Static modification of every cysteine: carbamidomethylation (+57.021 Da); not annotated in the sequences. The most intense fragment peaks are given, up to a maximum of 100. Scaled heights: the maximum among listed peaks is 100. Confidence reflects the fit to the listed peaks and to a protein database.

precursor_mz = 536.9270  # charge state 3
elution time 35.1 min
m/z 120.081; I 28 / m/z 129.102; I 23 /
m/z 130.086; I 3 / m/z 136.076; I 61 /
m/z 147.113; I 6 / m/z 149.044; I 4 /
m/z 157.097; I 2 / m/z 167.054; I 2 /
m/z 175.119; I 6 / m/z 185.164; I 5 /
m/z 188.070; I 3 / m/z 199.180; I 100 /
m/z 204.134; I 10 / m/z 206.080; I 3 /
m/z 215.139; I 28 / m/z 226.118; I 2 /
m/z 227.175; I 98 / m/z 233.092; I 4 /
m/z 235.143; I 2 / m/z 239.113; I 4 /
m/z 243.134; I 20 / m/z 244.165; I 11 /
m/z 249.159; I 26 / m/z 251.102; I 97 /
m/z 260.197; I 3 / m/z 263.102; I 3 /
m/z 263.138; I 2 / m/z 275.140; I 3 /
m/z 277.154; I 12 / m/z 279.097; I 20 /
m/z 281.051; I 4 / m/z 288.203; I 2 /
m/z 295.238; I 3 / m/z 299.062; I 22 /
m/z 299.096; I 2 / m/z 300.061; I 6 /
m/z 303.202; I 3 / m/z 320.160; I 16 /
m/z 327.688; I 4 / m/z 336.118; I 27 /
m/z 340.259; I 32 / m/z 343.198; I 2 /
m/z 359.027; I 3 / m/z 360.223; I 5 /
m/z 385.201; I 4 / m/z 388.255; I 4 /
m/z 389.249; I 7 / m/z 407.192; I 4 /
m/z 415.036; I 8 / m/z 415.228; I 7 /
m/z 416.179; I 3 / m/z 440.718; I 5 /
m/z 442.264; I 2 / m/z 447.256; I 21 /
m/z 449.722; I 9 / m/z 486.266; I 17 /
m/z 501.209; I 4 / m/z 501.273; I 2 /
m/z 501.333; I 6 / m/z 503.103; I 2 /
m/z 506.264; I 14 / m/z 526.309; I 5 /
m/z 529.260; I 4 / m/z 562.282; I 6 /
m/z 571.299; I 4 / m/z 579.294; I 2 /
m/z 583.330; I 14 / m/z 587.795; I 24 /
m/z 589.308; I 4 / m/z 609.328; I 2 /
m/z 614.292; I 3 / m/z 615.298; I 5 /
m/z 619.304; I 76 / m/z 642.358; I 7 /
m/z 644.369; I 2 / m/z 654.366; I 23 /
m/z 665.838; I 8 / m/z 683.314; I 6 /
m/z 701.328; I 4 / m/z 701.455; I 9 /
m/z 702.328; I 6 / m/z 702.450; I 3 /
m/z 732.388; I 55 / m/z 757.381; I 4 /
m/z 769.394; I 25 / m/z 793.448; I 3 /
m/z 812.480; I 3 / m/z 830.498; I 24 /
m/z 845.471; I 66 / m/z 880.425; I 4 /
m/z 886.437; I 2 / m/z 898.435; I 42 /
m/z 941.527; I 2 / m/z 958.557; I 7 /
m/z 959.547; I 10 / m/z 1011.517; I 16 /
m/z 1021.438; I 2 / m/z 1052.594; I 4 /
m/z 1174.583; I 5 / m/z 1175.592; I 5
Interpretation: DYGVYLEDAGHTLR
Confidence in the match: high
Mods: none; Calculated mass: 1607.7580 Da; Share of listed intensity explained: 33%; Bonds covered: 12 of 13; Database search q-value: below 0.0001; Source protein: thioredoxin-dependent peroxiredoxin (NEZAVI_LOCUS15086, A0A9P0HSS7); Location: 161-174
Assigned peaks:
imm(Y) 136.076
y1 175.119
a2 251.102
b2 279.097
y2 288.203
internal YGV 320.160
y6^2 327.688
b3 336.118
y7^2 385.201
y3 389.249
y8-H2O^2 440.718
y8^2 449.722
y9^2 506.264
y4 526.309
y5 583.330
y10^2 587.795
y6 654.366
y12^2 665.838
y7 769.394
y8-H2O 880.425
y8 898.435
y9 1011.517
y10 1174.583
y10 13C 1175.592
Apparently also in the isolation window: HTFDLSFDGVAGNPK, 3+, precursor 535.60. Ions: y1 147.113, b2 239.113, y2 244.165, y4 415.228, y5 486.266, b4 501.209, b5 614.292, y7 642.358, b6 701.328, y8 757.381

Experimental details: Organism: Nezara viridula. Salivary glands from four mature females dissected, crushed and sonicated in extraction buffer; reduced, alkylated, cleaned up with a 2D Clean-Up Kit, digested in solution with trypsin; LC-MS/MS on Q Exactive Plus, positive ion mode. Recorded for this sample: material: salivary glands; sex and stage: mature female; extract: soluble protein extract, trypsin digest. Cleaved with trypsin. Source instrument: Q Exactive Plus.